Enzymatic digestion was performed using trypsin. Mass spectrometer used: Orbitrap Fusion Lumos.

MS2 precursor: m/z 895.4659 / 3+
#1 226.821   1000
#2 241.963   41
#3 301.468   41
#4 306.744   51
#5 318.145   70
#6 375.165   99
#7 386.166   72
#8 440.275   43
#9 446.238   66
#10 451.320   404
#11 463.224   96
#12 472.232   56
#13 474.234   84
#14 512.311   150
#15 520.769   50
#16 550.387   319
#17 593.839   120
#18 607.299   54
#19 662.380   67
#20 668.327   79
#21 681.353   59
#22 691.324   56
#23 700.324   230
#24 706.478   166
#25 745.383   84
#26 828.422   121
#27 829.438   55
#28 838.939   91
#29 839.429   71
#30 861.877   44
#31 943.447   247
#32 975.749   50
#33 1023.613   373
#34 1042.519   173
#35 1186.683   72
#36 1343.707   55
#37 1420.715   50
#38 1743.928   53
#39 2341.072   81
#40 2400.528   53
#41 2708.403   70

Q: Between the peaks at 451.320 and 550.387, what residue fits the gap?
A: The spacing comes out at 99.067. That corresponds to valine (V), residue mass 99.068.

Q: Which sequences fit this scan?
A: (tmtpro)-M(ox)QTFDVGDNAVYPGYGVVK(tmtpro)
Confidence: near certain

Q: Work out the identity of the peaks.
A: 318.145 is internal-YPG; 375.165 is internal-PGYG; 386.166 is internal-VGDN; 451.320 is y1; 474.234 is internal-PGYGV; 512.311 is y7++; 550.387 is y2; 593.839 is y8++; 681.353 is b3; 706.478 is y4; 828.422 is b4; 943.447 is b5; 1023.613 is y7; 1042.519 is b6; 1186.683 is y8

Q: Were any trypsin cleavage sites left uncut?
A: It has none.

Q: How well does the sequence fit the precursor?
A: The error is -2.0 ppm relative to the theoretical m/z of 895.4677.

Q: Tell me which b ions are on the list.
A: b3, b4, b5 and b6.

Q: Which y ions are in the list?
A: y1, y2, y4, y7 and y8.